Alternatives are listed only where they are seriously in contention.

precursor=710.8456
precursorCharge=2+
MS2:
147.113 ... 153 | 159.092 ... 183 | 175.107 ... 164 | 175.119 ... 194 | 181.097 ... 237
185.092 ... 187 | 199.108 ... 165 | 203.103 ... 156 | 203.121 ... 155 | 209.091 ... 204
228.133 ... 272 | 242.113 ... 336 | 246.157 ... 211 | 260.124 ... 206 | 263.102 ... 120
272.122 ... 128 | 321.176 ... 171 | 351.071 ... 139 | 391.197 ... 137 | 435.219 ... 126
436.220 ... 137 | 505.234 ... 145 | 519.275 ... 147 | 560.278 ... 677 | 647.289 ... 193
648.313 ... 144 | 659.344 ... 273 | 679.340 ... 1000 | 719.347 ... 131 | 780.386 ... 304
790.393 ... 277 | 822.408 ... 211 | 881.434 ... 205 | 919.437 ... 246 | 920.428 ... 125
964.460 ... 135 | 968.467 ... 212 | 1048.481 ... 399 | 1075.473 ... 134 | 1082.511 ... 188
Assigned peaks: 147.113 [y1], 175.107 [a2], 185.092 [b2-H2O], 203.103 [b2], 242.113 [b3-H2O], 260.124 [b3], 272.122 [internal EAA], 519.275 [y5], 648.313 [y6], 719.347 [y7], 790.393 [y8], 919.437 [y9], 1048.481 [y10]
Plausible peptides: {"TTGLEEAAEAETAK": "confident, 99%"}
Calculated mass: 1419.6729 Da; Explained intensity: 30%; Bonds covered: 9 of 13; Neutral mass: 1419.677 Da; Order not fixed by the main ion series: A10-A13

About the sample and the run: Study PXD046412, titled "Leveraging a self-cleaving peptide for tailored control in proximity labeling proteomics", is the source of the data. The material is from Homo sapiens. Sample details: material: cells; extract: streptavidin pull-down of biotinylated proteins. Protease: trypsin. Instrument of acquisition: Q Exactive HF. These are deconvoluted peaks, so an ion of higher charge, the precursor included, can appear at its 1+ m/z.